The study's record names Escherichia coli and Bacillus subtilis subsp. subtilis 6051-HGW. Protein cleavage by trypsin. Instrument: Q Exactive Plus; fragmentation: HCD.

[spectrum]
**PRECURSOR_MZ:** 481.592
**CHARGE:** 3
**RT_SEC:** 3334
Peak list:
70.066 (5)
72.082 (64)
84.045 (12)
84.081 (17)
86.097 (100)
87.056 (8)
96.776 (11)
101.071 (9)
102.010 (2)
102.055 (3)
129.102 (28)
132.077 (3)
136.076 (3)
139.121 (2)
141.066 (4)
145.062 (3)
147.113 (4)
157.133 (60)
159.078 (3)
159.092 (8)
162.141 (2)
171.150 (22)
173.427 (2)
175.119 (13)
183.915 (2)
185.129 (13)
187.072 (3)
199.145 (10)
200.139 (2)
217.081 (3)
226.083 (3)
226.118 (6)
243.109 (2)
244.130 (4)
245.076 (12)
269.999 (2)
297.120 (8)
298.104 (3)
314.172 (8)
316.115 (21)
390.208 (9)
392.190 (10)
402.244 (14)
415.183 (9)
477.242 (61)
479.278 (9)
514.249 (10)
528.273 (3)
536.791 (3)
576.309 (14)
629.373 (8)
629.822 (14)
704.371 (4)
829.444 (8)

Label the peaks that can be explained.
84.045: Imm-E-H2O
84.081: Imm-K-NH3
86.097: Imm-L/I
87.056: Imm-N
102.055: Imm-E
157.133: a2
175.119: y1
185.129: b2
402.244: y3
415.183: int LGED
479.278: y8++
528.273: y9-NH3++
536.791: y9++
629.373: y5
629.822: y11++
829.444: y7

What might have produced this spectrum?
ALGEDKAENILNR
Est. probability: 0.99

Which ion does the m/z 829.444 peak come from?
m/z 829.444 is y7: the last 7 residues (AENILNR), charge 1+.

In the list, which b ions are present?
b2.

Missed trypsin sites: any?
The number of missed sites is 1: after K6.